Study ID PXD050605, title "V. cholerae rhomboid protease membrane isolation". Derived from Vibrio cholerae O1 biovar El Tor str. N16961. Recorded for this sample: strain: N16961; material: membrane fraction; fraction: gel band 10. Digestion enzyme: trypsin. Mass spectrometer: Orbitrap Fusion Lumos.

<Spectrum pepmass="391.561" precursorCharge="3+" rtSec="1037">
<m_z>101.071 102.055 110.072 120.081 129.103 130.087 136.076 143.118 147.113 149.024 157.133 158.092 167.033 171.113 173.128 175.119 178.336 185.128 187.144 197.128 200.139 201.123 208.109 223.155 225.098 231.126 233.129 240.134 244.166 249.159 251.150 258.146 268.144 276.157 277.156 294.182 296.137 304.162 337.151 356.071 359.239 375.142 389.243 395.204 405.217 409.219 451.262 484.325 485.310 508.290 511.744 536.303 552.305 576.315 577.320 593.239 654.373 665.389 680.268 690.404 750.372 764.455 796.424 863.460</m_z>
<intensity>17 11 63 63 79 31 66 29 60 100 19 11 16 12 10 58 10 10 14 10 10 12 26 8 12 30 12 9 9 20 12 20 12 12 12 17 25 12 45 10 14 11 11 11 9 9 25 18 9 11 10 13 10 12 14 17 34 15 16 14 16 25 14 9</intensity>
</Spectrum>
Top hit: IASHVLYLEK (prob. 0.99)
Modifications: none | Bonds covered: 8 of 9 | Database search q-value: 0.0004 | Protein: Arginine transport ATP-binding protein ArtP (VC_A0760, Q9KLI4) | Taxon: Vibrio cholerae | Neutral mass: 1171.661 Da
Interpreted peaks:
y_1-H2O 129.103
imm Y 136.076
imm H 110.072
y_1 147.113
y_1-NH3 130.087
int ASH 296.137
y_6 764.455
y_7++ 451.262
y_2-H2O 258.146
a_2 157.133
y_5 665.389
y_4-NH3++ 268.144
y_2 276.157
imm E 102.055
b_5 508.290
int ASHV 395.204
y_3 389.243
y_4 552.305
b_2 185.128
a_3 244.166
b_4 409.219